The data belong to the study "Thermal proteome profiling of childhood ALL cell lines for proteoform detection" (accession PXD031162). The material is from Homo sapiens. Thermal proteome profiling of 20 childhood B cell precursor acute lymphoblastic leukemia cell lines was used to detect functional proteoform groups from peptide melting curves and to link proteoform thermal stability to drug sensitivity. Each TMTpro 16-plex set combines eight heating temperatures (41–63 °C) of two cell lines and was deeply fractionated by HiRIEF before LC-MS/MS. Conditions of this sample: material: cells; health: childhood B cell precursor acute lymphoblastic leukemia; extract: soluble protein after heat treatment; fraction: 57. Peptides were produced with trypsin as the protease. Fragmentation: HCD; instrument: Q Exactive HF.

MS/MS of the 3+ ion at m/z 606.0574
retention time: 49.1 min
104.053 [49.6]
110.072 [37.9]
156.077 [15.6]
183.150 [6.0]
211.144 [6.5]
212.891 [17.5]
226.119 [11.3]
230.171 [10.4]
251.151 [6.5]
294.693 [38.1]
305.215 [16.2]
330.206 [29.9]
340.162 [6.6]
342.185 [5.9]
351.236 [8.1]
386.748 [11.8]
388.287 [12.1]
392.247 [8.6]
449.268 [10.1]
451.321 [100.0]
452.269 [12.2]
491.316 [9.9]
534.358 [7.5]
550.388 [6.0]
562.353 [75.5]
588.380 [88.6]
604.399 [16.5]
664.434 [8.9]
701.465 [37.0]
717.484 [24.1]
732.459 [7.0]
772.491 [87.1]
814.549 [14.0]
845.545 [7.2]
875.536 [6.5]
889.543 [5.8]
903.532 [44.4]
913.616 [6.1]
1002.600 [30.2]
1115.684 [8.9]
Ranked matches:
  (tmtpro)-SGLPLMVIIHK(tmtpro) (prob. 90%)
Modified residues: a TMTpro tag on the N-terminus and a TMTpro tag on K11
Formula: C72[13C]14H148N16[15N]4O19S
Intensity explained: 77%
Species: Homo sapiens
Specificity: one end was not made by the enzyme
Fragment assignments: {"immonium M": 104.053, "immonium H": 110.072, "int. LP-28": 183.150, "int. LP": 211.144, "int. IH": 251.151, "y2^2": 294.693, "intact tag": 305.215, "int. PLM": 342.185, "y3^2": 351.236, "b1": 392.247, "b2": 449.268, "y1": 451.321, "a3": 534.358, "b3": 562.353, "y2": 588.380, "y3": 701.465, "b5": 772.491, "y4": 814.549, "a6": 875.536, "b6": 903.532, "y5": 913.616, "b7": 1002.600, "b8": 1115.684}